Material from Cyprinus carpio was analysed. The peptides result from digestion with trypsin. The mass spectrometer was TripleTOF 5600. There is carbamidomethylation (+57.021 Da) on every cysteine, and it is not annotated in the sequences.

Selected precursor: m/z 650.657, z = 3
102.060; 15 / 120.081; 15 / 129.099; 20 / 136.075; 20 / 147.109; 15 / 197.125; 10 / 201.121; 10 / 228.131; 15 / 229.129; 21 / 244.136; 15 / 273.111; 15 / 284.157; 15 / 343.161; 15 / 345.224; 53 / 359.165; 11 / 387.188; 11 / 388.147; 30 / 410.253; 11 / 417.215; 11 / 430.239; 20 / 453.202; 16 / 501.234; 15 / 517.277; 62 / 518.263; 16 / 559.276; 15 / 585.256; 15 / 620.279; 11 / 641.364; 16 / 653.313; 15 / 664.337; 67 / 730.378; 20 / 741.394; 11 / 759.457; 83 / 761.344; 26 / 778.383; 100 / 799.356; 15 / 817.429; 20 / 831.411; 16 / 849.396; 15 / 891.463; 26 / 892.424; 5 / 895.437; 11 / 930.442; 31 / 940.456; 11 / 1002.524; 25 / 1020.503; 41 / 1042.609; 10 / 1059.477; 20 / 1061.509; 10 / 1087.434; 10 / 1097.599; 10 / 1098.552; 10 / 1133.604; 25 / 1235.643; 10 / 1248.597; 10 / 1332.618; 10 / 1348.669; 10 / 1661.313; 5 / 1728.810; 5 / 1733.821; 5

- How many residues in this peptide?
  The peptide is 18 residues long.

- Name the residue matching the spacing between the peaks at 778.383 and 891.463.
  Delta = 113.080; match: leucine or isoleucine (L/I) (residue mass 113.084).

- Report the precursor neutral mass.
  Evaluating 3 × (m/z − 1.00728) gives 1948.949 Da.

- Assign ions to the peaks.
  y3 at 345.22, y5 at 517.28, y6 at 664.34, y7 at 778.38, y8 at 891.46, y9 at 1020.50, y10 at 1133.60, y12 at 1348.67, b4 at 388.15, b5 at 501.23, b9 at 930.44, b10 at 1059.48, y7-NH3 at 761.34, b6-NH3 at 585.26, b8-H2O at 799.36, internal IN at 228.13, internal NDI at 343.16, F immonium at 120.08

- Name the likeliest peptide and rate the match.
  SANDITSQLEINFGDLGR (99%)

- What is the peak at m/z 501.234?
  The ion b5 accounts for m/z 501.234: the first 5 residues (SANDI), charge 1+.

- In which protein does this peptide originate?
  SERPINE1 mRNA binding protein 1a isoform X1 (serbp1a, A0A8C1ZN30), residues 314 to 331 (shared; other genes: 1).